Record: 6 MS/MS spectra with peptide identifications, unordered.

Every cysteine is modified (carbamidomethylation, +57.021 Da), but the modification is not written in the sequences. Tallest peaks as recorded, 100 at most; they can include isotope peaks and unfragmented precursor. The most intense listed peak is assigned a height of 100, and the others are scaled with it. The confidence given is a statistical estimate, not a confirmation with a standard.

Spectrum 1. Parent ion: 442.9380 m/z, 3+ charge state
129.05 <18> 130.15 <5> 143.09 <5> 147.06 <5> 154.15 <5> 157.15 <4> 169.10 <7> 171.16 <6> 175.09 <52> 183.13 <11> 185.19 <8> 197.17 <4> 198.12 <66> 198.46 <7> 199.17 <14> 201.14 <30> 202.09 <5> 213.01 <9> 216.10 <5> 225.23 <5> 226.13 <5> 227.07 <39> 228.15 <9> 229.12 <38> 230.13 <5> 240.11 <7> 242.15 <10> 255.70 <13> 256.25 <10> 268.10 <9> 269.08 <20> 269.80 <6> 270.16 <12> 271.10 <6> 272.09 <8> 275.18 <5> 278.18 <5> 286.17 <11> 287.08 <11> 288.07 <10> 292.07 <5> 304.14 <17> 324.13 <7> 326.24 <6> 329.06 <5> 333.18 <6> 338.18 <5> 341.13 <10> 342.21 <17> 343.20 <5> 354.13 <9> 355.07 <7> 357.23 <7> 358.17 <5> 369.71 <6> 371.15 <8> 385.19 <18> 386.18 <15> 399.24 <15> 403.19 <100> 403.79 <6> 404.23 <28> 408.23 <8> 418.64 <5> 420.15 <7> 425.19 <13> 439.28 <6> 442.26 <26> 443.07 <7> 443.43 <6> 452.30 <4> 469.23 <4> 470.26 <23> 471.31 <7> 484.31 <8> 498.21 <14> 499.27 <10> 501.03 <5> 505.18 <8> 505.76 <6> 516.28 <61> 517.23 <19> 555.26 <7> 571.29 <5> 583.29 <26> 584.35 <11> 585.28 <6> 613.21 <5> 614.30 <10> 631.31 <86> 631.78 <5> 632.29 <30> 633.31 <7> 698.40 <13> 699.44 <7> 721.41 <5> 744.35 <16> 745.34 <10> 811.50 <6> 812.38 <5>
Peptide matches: {"LKEVLLDIVER": "confident"}
Modified residues: none
Molecular formula: C60H107N15O18
Monoisotopic mass: 1325.7919 Da
Bond coverage: 9 of 10
Source protein: Uncharacterized protein (Tery_0222, Q119W4)
Residues: 19-29
Organism: Trichodesmium erythraeum
Residues the ladder does not order: L1-K2
Assigned peaks:
  175.09 y1
  304.14 y2
  403.19 y3
  516.28 y4
  631.31 y5
  744.35 y6
  242.15 b2
  371.15 b3
  470.26 b4
  583.29 b5
  811.50 b7
  287.08 y2-NH3
  385.19 y3-H2O
  614.30 y5-NH3
  354.13 b3-NH3
  452.30 b4-H2O
  471.31 b4 isotope
  517.23 y4 isotope
  584.35 b5 isotope

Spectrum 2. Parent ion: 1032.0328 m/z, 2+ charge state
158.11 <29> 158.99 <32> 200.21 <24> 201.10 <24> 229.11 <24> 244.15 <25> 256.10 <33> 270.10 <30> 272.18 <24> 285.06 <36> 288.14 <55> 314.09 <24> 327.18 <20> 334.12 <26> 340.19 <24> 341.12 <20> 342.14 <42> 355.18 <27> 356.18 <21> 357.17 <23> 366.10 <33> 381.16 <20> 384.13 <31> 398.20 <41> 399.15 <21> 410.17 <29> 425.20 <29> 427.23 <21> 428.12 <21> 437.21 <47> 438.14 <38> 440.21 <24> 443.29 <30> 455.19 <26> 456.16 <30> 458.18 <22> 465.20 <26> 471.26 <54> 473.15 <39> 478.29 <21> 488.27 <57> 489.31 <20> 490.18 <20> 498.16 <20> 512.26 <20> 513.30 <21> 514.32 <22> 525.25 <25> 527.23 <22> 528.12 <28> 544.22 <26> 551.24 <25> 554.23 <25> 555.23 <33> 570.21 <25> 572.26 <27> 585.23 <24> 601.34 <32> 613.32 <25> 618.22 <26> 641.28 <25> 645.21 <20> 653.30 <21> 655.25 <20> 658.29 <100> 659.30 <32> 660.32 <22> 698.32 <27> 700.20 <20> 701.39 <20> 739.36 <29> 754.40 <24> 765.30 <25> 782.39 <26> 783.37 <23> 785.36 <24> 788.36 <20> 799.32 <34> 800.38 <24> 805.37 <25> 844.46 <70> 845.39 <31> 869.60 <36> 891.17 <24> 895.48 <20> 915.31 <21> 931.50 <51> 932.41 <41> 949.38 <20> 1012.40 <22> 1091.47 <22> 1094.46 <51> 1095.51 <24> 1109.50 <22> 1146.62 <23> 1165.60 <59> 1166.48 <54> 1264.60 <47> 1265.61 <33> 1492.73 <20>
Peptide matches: {"NASEAVNLVAYSWGLNNLK": "confident"}
Modified residues: none
Molecular formula: C92H143N25O29
Monoisotopic mass: 2062.0484 Da
Bond coverage: 10 of 18
Source protein: cysteine desulfurase (Tery_4358, Q10WM4)
Residues: 98-116
Organism: Trichodesmium erythraeum
Residues the ladder does not order: N1-A5, N7-L8, N16-K19
Assigned peaks:
  488.27 y4
  601.34 y5
  658.29 y6
  844.46 y7
  931.50 y8
  1094.46 y9
  1165.60 y10
  1264.60 y11
  473.15 b5
  572.26 b6
  799.32 b8
  357.17 y3-NH3
  471.26 y4-NH3
  641.28 y6-NH3
  256.10 b3-NH3
  384.13 b4-H2O
  455.19 b5-H2O
  456.16 b5-NH3
  554.23 b6-H2O
  555.23 b6-NH3
  782.39 b8-NH3
  158.11 a2
  544.22 a6
  158.99 immonium W
  489.31 y4 isotope
  659.30 y6 isotope
  845.39 y7 isotope
  1095.51 y9 isotope
  1166.48 y10 isotope
  1265.61 y11 isotope

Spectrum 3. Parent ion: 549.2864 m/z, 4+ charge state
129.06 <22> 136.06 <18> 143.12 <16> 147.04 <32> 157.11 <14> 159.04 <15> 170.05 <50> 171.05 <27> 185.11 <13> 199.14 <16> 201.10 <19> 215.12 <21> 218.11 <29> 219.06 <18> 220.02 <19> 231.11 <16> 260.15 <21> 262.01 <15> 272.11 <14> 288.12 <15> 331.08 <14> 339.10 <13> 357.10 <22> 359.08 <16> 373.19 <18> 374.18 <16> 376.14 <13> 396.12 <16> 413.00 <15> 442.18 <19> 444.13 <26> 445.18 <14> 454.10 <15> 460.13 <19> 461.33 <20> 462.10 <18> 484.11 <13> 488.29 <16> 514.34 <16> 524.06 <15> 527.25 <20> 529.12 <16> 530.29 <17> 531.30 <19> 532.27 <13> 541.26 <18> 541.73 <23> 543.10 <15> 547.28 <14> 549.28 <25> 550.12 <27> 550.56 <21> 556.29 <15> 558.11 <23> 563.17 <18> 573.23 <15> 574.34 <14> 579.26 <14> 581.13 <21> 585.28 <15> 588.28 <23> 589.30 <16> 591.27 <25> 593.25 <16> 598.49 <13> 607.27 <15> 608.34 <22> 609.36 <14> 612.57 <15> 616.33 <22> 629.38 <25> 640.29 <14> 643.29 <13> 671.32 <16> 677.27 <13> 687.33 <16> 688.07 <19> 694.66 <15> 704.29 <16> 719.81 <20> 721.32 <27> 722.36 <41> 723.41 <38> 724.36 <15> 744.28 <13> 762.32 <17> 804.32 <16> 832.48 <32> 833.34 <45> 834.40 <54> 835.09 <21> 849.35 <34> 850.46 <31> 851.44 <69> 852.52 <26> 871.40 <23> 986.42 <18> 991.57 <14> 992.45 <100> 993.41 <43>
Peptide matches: {"LSAGLTGEEIFSGQVSSSSLPK": "probable"}
Modified residues: none
Molecular formula: C95H156N24O35
Monoisotopic mass: 2193.1165 Da
Bond coverage: 9 of 21
Source protein: Beta-ketoacyl synthase (Tery_3822, Q10Y08)
Residues: 543-564
Organism: Trichodesmium erythraeum
Residues the ladder does not order: L1-S2, G4-L5, T6-I10, F11-Q14, V15-S17, L20-P21
Assigned peaks:
  147.04 y1
  357.10 y3
  444.13 y4
  531.30 y5
  804.32 y8
  612.57 y12++
  201.10 b2
  272.11 b3
  442.18 b5
  832.48 b17++

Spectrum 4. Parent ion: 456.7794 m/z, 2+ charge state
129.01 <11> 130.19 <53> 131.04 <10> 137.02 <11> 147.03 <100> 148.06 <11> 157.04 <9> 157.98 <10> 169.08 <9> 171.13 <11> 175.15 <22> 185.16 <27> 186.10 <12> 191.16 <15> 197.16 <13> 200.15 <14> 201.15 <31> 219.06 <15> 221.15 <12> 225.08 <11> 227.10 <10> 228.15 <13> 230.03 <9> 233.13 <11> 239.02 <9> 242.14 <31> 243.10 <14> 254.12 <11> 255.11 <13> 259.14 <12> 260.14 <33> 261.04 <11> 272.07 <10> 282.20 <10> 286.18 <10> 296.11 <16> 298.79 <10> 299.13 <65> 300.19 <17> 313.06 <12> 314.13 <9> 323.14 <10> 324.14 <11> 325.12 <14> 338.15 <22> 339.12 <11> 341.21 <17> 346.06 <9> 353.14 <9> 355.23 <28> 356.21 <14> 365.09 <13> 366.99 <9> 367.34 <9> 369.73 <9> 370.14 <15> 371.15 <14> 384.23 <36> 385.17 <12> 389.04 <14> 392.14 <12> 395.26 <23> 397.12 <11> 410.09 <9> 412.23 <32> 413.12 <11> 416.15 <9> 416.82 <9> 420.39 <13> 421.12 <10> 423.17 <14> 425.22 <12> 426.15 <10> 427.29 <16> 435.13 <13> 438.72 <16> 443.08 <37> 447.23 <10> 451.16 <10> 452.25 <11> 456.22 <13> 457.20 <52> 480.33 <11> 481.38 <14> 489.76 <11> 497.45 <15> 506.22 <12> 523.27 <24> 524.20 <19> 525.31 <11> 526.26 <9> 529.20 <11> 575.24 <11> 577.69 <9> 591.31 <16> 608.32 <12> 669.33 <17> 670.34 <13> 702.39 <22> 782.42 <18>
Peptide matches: {"IANLLQLQ": "confident"}
Modified residues: none
Molecular formula: C41H73N11O12
Monoisotopic mass: 911.5440 Da
Bond coverage: 5 of 7
Source protein: Sulfotransferase (Tery_1486, Q115Q0)
Residues: 470-477
Organism: Trichodesmium erythraeum
Residues the ladder does not order: I1-A2, L5-Q6
Assigned peaks:
  147.03 y1
  260.14 y2
  185.16 b2
  299.13 b3
  412.23 b4
  129.01 y1-H2O
  242.14 y2-H2O
  370.14 y3-H2O
  282.20 b3-NH3
  157.04 a2
  413.12 b4 isotope

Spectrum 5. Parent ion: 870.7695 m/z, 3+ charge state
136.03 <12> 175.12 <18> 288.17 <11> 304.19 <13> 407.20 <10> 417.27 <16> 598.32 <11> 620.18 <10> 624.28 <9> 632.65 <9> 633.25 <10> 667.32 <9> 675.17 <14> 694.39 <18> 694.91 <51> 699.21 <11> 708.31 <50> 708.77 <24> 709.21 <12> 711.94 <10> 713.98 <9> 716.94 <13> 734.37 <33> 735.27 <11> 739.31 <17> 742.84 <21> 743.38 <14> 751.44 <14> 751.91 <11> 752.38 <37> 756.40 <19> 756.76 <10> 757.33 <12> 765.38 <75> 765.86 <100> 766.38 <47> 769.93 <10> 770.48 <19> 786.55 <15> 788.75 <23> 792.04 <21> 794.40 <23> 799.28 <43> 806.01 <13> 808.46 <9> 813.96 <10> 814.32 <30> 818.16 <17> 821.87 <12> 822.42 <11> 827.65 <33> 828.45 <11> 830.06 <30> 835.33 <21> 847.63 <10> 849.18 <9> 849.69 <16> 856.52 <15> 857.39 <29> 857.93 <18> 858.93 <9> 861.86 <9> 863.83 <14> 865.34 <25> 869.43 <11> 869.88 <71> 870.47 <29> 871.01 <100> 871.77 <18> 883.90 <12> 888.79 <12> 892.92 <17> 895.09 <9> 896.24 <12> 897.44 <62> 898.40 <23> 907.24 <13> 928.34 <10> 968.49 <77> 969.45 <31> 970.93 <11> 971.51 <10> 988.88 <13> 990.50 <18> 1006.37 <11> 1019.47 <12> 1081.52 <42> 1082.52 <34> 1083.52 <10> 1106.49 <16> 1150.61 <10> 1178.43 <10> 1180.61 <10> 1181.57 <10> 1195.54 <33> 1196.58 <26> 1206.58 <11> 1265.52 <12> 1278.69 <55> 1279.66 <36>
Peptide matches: {"IFRPTQIYSGDHNIAYTSLEER": "confident"}
Modified residues: none
Molecular formula: C116H176N32O37
Monoisotopic mass: 2609.2874 Da
Bond coverage: 12 of 21
Source protein: Citrate synthase (Tery_1580, Q115G4)
Residues: 359-380
Organism: Trichodesmium erythraeum
Residues the ladder does not order: I1-R3, P4-Q6, Y8-D11, S18-E20
Assigned peaks:
  175.12 y1
  304.19 y2
  633.25 y5
  734.37 y6
  897.44 y7
  968.49 y8
  1081.52 y9
  1195.54 y10
  667.32 y11++
  417.27 b3
  743.38 b6
  856.52 b7
  1278.69 b11
  708.31 b12++
  765.86 b13++
  821.87 b14++
  857.39 b15++
  598.32 b5-NH3 or y10++
  136.03 immonium Y
  735.27 y6 isotope
  898.40 y7 isotope
  969.45 y8 isotope
  1082.52 y9 isotope
  1196.58 y10 isotope
  1279.66 b11 isotope

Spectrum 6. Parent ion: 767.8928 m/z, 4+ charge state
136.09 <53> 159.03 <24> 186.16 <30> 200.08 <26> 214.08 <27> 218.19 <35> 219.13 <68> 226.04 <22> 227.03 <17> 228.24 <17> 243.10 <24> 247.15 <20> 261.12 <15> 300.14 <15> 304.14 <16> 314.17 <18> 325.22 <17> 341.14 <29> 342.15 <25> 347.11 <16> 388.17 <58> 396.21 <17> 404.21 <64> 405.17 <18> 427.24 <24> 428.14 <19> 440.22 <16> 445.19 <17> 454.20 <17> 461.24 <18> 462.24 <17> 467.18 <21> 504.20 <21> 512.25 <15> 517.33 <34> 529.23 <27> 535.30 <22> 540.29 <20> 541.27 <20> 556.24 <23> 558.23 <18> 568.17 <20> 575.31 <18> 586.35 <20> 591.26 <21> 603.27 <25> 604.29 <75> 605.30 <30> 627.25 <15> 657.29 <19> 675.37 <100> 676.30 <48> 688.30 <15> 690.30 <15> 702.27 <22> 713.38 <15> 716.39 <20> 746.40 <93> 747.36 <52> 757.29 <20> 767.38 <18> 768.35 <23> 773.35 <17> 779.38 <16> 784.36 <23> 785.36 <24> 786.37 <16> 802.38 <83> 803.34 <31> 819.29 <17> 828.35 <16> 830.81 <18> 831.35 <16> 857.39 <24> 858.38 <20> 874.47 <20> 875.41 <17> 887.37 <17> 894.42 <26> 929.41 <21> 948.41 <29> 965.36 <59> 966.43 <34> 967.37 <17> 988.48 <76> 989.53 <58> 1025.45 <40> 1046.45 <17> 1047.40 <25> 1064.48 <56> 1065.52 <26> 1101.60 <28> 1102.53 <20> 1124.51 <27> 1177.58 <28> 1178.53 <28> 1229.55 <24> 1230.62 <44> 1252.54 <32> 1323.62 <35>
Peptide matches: {"FVGASPENYVIFAQNTTGAINQAASLWAK": "confident"}
Modified residues: none
Molecular formula: C140H210N36O42
Monoisotopic mass: 3067.5403 Da
Bond coverage: 19 of 28
Source protein: Aminotransferase, class V (Tery_0201, Q119Y4)
Residues: 89-117
Organism: Trichodesmium erythraeum
Residues the ladder does not order: F1-V2, A4-E7, F12-Q14, G18-A19, A28-K29
Assigned peaks:
  218.19 y2
  404.21 y3
  517.33 y4
  604.29 y5
  675.37 y6
  746.40 y7
  874.47 y8
  988.48 y9
  1101.60 y10
  1229.55 y12
  716.39 y14++
  773.35 y15++
  247.15 b2
  304.14 b3
  688.30 b7
  802.38 b8
  965.36 b9
  1064.48 b10
  1177.58 b11
  819.29 b15++
  200.08 y2-H2O
  586.35 y5-H2O
  857.39 y8-NH3
  784.36 b8-H2O
  785.36 b8-NH3
  948.41 b9-NH3
  1046.45 b10-H2O
  219.13 a2
  136.09 immonium Y
  159.03 immonium W
  405.17 y3 isotope
  605.30 y5 isotope
  676.30 y6 isotope
  747.36 y7 isotope
  786.37 b8-NH3 isotope
  803.34 b8 isotope
  966.43 b9 isotope
  989.53 y9 isotope
  1065.52 b10 isotope
  1102.53 y10 isotope

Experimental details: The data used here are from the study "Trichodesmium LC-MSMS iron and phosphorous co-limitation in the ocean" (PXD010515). Biological source: Trichodesmium erythraeum IMS101. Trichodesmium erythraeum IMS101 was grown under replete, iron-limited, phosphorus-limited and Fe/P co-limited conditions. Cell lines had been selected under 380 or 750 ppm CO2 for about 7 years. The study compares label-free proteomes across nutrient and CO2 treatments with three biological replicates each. Sample details: strain: IMS101. The digestion used trypsin. These spectra were measured on Orbitrap Fusion. Fragment masses are of low resolution, good to about 0.5 m/z.